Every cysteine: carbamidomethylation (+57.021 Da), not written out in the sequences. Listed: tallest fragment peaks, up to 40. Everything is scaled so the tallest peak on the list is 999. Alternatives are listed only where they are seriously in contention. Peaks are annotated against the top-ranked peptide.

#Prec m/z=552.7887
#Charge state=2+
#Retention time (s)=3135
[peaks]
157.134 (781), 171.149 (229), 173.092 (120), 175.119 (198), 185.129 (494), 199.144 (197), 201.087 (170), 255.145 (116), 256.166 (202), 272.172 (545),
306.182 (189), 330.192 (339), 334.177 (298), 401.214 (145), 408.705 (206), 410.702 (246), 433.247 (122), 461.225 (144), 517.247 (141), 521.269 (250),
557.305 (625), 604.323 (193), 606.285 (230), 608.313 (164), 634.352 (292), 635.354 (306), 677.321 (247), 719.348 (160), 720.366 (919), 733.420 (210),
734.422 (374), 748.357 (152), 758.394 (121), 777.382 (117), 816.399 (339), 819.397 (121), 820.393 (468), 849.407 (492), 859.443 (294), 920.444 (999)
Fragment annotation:
175.12 → y1 +R
272.17 → y2 +P
401.21 → y3 +E
557.31 → y5 +GV
720.37 → y6 +Y
849.41 → y7 +E
920.44 → y8 +A
185.13 → b2 +AL
256.17 → b3 +A
255.15 → y2-NH3
157.13 → a2
173.09 → internal AE-CO
201.09 → internal AE
Hits:
1. ALAEYGVEPR | 99%
PTMs: none
Molecular formula: C49H77N13O16
Theoretical neutral mass: 1103.5611 Da
Explained intensity: 49%
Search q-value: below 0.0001
Precursor neutral mass: 1103.563 Da
Residues the ladder does not order: A1-L2, G6-V7
Probably co-isolated: VVVVGGTPEAAASTNER, charge 3, m/z 552.96; its peaks: b2 199.14, y5 606.29, y6 677.32, y7 748.36, y8 819.40

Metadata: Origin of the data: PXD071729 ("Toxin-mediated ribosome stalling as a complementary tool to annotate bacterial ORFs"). The sample material stems from Mycobacterium tuberculosis H37Rv. enzyme=trypsin. Measurements were performed with Orbitrap Eclipse as the instrument.